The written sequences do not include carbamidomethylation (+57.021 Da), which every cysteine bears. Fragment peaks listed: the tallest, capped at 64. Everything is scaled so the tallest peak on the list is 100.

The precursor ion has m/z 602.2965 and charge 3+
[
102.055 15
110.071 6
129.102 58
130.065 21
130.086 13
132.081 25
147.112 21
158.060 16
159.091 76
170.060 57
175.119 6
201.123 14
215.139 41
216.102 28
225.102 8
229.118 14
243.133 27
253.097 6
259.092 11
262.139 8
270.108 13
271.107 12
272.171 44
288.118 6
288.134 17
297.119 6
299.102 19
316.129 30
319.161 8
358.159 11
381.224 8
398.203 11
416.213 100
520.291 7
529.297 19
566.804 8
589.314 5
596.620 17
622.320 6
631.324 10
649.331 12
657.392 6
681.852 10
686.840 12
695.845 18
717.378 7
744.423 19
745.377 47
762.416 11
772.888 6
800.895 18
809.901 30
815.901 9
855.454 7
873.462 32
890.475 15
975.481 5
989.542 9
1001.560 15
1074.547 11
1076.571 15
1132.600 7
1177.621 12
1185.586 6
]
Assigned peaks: y_1 at 147.11; y_2 at 262.14; y_3 at 319.16; y_4 at 416.21; y_5 at 529.30; y_6 at 657.39; y_7 at 744.42; y_8 at 873.46; y_9 at 1001.56; y_10 at 1132.60; y_10^2 at 566.80; y_11^2 at 631.32; y_12^2 at 695.85; y_13^2 at 745.38; y_14^2 at 809.90; b_2 at 316.13; y_1-18 at 129.10; y_1-17 at 130.09; y_4-18 at 398.20; y_8-18 at 855.45; y_11-18^2 at 622.32; y_14-18^2 at 800.90; a_2 at 288.13; precursor-17^3 at 596.62; internal EV-28 at 201.12; internal EV at 229.12; internal EE at 259.09; internal PGD at 270.11; internal EVE at 358.16; immonium E at 102.06; immonium W at 159.09
Sequence: WEVEEMKESKLPGDK, 99%
Formula: C79H125N19O27S | Calculated mass: 1803.8713 Da | Backbone bonds with an ion: 14 of 14 | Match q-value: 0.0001 | Protein match: Calnexin (CANX, P27824) | Protein positions: 104-118 | Measured neutral mass: 1803.868 Da | Order taken from the database: none
Further peaks fit a co-eluting peptide: LEEAGGATSVQIEMNKK, charge 3, m/z 602.31; its peaks: b_2 at 243.13; y_4 at 520.29; y_5 at 649.33; y_6 at 762.42; y_7 at 890.48; y_8 at 989.54; y_9 at 1076.57; y_10 at 1177.62

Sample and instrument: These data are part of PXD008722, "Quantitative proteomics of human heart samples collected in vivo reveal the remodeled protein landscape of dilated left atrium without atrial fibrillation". Sample organism: Homo sapiens. The sample: material: right atrium biopsy; clinical group: mitral valve regurgitation; fraction: 12. Digestion: trypsin. Instrument = Q Exactive; fragmentation = HCD.